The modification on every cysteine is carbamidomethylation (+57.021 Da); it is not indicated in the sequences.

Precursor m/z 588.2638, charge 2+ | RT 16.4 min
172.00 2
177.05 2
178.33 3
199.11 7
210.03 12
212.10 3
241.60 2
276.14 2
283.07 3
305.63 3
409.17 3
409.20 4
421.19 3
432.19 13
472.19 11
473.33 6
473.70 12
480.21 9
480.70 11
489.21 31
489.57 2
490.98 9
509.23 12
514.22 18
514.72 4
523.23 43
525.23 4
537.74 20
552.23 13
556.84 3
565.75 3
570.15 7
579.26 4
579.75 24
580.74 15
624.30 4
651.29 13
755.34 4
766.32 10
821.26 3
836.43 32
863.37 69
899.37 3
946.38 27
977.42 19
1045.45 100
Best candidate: TPNPDVMCNK 0.99
Modifications: only the fixed ones | Formula: C47H78N14O17S2 | Bond coverage: 7 of 9 | Taxon: Staphylococcus aureus | Precursor neutral mass: 1174.513 Da | Stretches of unproven order: C8-K10
Annotation: 199.11 = b2, 212.10 = int. PN, 421.19 = y3, 432.19 = y7++, 480.21 = y8-H2O++, 480.70 = y8-NH3++, 489.21 = y8++, 525.23 = b5, 537.74 = y9++, 552.23 = y4, 579.26 = parent-H2O++, 579.75 = parent-NH3++, 624.30 = b6, 651.29 = y5, 755.34 = b7, 766.32 = y6, 863.37 = y7, 977.42 = y8

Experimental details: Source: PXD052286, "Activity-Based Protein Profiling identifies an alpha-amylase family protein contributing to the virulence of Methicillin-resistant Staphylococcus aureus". organism=Staphylococcus aureus. Recorded for this sample: strain: USA300 JE2; material: cells; medium: tryptic soy agar with 100 mM MgCl2; time: 24 h growth; extract: streptavidin enrichment of probe-labelled proteins. Proteins were digested with trypsin. Instrument used: LTQ Orbitrap. Fragmentation used: CID.